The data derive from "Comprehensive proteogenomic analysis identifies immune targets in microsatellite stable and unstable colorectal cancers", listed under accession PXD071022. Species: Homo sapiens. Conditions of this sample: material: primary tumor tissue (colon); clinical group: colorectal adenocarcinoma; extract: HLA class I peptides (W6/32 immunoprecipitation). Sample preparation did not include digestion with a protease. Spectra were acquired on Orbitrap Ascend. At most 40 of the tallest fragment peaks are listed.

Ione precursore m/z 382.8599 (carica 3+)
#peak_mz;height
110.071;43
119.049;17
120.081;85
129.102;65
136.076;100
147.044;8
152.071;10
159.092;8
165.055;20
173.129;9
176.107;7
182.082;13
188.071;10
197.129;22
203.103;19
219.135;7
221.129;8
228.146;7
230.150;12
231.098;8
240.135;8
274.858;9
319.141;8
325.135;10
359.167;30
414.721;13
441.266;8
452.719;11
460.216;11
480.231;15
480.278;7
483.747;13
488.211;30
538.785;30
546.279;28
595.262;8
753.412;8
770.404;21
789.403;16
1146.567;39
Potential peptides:
1) RSDELARHY, probability 99%
Theoretical neutral mass: 1145.5578 Da; Precursor mass error: +0.1 ppm; Intensity explained: 40%; Neutral mass: 1145.558 Da; Stretches of unproven order: R1-D3, A6-R7
Assignments: {"110.071": "imm(H)", "136.076": "imm(Y)", "182.082": "y(1)+", "319.141": "y(2)+", "359.167": "b(3)+", "414.721": "b(7)++", "460.216": "a(4)+", "488.211": "b(4)+", "546.279": "y(4)+", "1146.567": "precursor+"}